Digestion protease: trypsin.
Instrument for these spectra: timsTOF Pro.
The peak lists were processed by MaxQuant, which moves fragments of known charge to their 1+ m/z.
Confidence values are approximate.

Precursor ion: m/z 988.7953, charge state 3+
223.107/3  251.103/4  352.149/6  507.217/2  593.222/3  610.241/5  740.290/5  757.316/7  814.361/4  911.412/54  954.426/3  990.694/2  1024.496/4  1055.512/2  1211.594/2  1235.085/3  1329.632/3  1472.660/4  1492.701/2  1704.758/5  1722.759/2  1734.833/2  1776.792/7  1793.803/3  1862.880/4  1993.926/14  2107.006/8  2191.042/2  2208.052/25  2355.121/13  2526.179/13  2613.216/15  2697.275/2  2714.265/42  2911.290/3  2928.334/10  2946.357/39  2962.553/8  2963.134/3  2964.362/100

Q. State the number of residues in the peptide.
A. 26 residues in total.

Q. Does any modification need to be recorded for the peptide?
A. Yes, modified as follows: carbamidomethylation on C22.

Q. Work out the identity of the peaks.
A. 814.361 is y(7)+, 911.412 is y(8)+, 1024.496 is y(9)+, 1329.632 is y(12)+, 1492.701 is y(13)+, 1734.833 is y(15)+, 1862.880 is y(16)+, 1993.926 is y(17)+, 2107.006 is y(18)+, 2355.121 is y(20)+, 1235.085 is y(21)++, 2526.179 is y(22)+, 2613.216 is y(23)+, 2714.265 is y(24)+, 251.103 is b(2)+, 352.149 is b(3)+, 610.241 is b(6)+, 757.316 is b(7)+, 1472.660 is b(13)+, 1722.759 is b(15)+, 1793.803 is b(16)+, 593.222 is b(6)-NH3+, 740.290 is b(7)-NH3+, 954.426 is b(9)-NH3+, 1704.758 is b(15)-H2O+, 1776.792 is b(16)-NH3+, 223.107 is a(2)+, 2964.362 is precursor+

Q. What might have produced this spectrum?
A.
- SYTSGNFTLMQEIYSAFLPGGC(+57.02)DHLR, probability 99%

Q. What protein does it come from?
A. Gem-associated protein 5 (Gemin5, Q8BX17), residues 1234 to 1259.

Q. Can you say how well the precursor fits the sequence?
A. Since the calculated m/z is 988.7933, the error works out to +2.0 ppm.

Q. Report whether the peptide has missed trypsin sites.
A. Zero.

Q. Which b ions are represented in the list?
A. b2, b3, b6, b7, b13, b15 and b16.